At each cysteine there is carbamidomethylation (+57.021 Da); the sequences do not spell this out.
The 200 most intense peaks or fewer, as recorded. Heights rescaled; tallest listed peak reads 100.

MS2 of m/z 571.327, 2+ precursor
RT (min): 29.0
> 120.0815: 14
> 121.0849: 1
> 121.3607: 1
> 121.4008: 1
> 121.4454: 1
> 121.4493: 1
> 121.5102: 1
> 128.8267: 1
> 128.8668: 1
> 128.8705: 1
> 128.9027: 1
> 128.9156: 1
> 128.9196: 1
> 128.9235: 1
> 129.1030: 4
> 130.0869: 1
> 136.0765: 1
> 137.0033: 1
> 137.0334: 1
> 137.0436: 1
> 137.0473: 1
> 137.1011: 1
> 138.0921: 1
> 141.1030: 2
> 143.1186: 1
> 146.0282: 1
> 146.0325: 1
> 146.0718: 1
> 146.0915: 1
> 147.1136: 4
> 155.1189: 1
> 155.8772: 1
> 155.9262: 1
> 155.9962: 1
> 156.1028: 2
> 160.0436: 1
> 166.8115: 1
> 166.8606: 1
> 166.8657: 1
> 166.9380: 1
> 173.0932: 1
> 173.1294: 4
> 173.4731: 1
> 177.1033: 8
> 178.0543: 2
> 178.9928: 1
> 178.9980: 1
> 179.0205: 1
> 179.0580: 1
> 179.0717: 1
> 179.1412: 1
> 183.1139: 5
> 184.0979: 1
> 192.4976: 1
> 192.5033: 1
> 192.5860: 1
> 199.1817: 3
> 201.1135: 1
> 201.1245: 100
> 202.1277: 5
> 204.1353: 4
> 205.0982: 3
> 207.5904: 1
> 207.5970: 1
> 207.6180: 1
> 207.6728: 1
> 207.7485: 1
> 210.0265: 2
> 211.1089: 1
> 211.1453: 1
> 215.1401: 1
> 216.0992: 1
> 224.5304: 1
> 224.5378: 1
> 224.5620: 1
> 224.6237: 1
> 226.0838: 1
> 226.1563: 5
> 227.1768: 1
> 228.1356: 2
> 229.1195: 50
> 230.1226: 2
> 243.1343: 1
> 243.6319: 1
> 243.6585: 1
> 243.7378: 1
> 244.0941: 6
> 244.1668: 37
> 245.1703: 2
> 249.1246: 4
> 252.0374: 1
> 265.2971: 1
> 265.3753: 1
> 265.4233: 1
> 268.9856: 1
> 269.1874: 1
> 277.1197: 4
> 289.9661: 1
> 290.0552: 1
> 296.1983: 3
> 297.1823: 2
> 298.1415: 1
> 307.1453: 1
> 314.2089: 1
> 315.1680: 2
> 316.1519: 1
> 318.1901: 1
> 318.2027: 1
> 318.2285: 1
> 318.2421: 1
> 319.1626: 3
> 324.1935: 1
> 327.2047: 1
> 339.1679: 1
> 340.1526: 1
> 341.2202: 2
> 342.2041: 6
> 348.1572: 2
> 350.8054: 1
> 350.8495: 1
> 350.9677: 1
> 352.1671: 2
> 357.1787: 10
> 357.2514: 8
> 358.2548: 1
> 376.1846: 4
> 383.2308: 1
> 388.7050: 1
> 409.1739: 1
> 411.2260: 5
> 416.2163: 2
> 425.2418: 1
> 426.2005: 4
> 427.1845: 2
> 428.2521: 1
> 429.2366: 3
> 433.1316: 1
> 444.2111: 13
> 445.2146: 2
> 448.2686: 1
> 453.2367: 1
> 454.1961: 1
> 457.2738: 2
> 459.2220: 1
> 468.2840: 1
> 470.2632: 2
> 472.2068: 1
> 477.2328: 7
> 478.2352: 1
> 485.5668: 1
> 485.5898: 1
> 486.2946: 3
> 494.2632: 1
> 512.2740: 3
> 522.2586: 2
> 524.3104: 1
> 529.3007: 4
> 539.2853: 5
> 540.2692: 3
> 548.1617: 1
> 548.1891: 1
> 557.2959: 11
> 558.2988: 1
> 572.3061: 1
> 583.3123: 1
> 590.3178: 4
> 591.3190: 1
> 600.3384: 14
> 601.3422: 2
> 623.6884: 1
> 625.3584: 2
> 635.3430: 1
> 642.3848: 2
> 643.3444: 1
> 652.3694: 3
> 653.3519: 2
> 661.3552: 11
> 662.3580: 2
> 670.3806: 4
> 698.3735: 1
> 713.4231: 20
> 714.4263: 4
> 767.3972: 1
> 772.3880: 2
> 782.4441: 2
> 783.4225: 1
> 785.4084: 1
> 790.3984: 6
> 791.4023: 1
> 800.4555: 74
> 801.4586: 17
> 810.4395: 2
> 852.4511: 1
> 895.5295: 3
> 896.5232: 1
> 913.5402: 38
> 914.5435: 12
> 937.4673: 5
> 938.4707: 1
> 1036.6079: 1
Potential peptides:
#1 DLLSLNELPK [99%]
Molecular formula: C51H88N12O17 | Calculated mass: 1140.6390 Da | Intensity explained: 67% | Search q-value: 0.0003 | Order not fixed by the main ion series: D1-L2
Annotated peaks: 201.1245: a2, 800.4555: y7, 229.1195: b2, 913.5402: y8, 244.1668: y2, 713.4231: y6, 801.4586: y7 isotope, 600.3384: y5, 444.2111: SLNE internal, 914.5435: y8 isotope, 357.1787: LNE internal, 357.2514: y3, 342.2041: b3, 244.0941: NE internal, 226.1563: y2-H2O, 411.2260: b4-H2O, 202.1277: a2 isotope, 147.1136: y1, 714.4263: y6 isotope, 129.1030: y1-H2O, 486.2946: y4, 429.2366: b4, 199.1817: LL-CO internal, 895.5295: y8-H2O, 230.1226: b2 isotope, 470.2632: LNEL internal, 228.1356: LN internal, 315.1680: SLN internal, 457.2738: y8^2, 245.1703: y2 isotope, 782.4441: y7-H2O, 601.3422: y5 isotope, 445.2146: SLNE internal isotope, 215.1401: EL-CO internal, 324.1935: b3-H2O, 227.1768: LL internal, 583.3123: y5-NH3, 339.1679: LNE-H2O internal, 785.4084: b7, 130.0869: y1-NH3, 783.4225: y7-NH3, 314.2089: a3, 524.3104: b5-H2O, 448.2686: y8-H2O^2, 428.2521: LSLN internal, 468.2840: y4-H2O, 243.1343: EL internal, 767.3972: b7-H2O, 358.2548: y3 isotope, 226.0838: NE-H2O internal, 211.1089: b2-H2O, 211.1453: LP internal, 216.0992: NE-CO internal

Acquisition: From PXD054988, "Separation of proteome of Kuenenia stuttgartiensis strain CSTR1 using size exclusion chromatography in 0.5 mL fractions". Taxonomy: Candidatus Kuenenia stuttgartensis. Cleaved with trypsin. Fragmentation was carried out by HCD, with Orbitrap Fusion as the instrument.